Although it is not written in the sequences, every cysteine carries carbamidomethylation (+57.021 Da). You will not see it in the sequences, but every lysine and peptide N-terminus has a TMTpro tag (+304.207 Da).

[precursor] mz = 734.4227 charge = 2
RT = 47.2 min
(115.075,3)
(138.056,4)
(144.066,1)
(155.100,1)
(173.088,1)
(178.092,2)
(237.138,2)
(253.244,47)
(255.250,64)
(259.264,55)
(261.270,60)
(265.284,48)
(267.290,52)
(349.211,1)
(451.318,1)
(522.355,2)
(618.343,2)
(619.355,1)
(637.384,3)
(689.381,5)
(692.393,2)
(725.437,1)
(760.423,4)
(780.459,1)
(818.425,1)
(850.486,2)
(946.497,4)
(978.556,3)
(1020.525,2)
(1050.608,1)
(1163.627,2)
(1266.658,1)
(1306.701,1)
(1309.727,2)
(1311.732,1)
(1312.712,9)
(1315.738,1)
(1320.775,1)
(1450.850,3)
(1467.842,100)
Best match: GQGAAAADAK
Est. probability: 90%
Molecular formula: C50[13C]14H108N14[15N]4O20
Precursor mass error: -2.0 ppm
Neutral mass: 1466.831 Da
Peak annotations: 451.318 is y1; 522.355 is y2; 637.384 is y3; 850.486 is y6; 978.556 is y8; 618.343 is b4; 689.381 is b5; 760.423 is b6; 946.497 is b8; 1467.842 is prec

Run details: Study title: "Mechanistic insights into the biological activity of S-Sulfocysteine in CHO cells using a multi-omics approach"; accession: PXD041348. The biological material was derived from Cricetulus griseus. Digested with trypsin. Run on timsTOF Pro.